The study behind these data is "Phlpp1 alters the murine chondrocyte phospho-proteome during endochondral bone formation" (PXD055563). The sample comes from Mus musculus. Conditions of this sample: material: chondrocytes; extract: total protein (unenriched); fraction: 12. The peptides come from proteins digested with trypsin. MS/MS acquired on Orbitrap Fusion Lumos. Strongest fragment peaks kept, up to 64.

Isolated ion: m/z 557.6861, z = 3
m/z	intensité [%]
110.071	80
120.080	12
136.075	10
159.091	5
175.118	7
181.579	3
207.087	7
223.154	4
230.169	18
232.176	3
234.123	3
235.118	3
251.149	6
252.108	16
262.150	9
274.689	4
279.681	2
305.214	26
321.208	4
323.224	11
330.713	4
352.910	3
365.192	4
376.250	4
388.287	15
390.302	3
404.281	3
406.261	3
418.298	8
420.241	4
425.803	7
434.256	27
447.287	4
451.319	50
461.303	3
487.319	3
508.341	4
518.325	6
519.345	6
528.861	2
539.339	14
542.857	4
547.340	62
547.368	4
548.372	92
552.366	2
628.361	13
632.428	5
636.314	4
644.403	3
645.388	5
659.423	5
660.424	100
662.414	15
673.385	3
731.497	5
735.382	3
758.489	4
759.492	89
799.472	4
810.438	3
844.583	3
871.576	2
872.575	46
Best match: [TMTpro]-EIIVLHNPK[TMTpro]
Confidence: very strong, 99%
Next best: n/a
Molecular formula: C65[13C]14H133N15[15N]4O19; Mass error: -0.7 ppm; Intensity explained: 74%; Backbone bonds with an ion: 8 of 8; Organism: Mus musculus; Measured neutral mass: 1670.036 Da; Residues whose order the peaks leave open: none
Peak annotations: {"H immonium": 110.071, "LH-28 internal": 223.154, "LH internal": 251.149, "HN internal": 252.108, "y(2)^2+": 274.689, "whole tag": 305.214, "LHN internal": 365.192, "a(1)": 406.261, "b(1)": 434.256, "y(1)": 451.319, "a(2)": 519.345, "b(2)": 547.340, "y(2)": 548.372, "a(3)": 632.428, "y(3)-18": 644.403, "y(3)-17": 645.388, "b(3)": 660.424, "y(3)": 662.414, "a(4)": 731.497, "b(4)": 759.492, "y(4)": 799.472, "a(5)": 844.583, "b(5)": 872.575}